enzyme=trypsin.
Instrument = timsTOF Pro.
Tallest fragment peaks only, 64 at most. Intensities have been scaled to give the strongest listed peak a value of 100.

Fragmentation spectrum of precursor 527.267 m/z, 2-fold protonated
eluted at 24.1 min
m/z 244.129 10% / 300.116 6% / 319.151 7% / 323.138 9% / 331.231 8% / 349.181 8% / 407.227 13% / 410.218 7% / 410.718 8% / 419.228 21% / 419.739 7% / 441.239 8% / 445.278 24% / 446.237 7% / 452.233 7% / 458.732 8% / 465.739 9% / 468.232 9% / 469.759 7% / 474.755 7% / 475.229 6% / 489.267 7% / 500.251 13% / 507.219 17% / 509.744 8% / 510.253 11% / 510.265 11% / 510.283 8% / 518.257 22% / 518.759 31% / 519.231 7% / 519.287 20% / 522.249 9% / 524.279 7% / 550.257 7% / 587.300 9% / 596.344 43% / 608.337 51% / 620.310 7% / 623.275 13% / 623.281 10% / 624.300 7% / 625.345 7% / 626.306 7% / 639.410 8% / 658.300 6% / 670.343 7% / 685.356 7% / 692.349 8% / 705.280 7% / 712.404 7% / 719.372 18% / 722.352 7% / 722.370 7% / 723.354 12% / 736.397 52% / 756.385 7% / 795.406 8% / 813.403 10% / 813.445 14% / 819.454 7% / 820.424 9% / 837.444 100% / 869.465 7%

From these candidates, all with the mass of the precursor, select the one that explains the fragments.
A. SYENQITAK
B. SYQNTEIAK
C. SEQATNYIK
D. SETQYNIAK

The peptide is SETQYNIAK (D). In terms of matched b and y ions, the counts are 0 for A, 1 for B, 2 for C and 6 for D.

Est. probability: 0.99
Explained peaks: [(331.231, "y3"), (445.278, "y4"), (608.337, "y5"), (736.397, "y6"), (837.444, "y7"), (419.228, "y7^2+"), (719.372, "y6-17"), (820.424, "y7-17"), (410.218, "y7-18^2+"), (410.718, "y7-17^2+"), (475.229, "y8-17^2+"), (300.116, "b3-18"), (705.280, "b6-18"), (518.257, "parent-18^2+"), (518.759, "parent-17^2+"), (507.219, "internal TQYN")]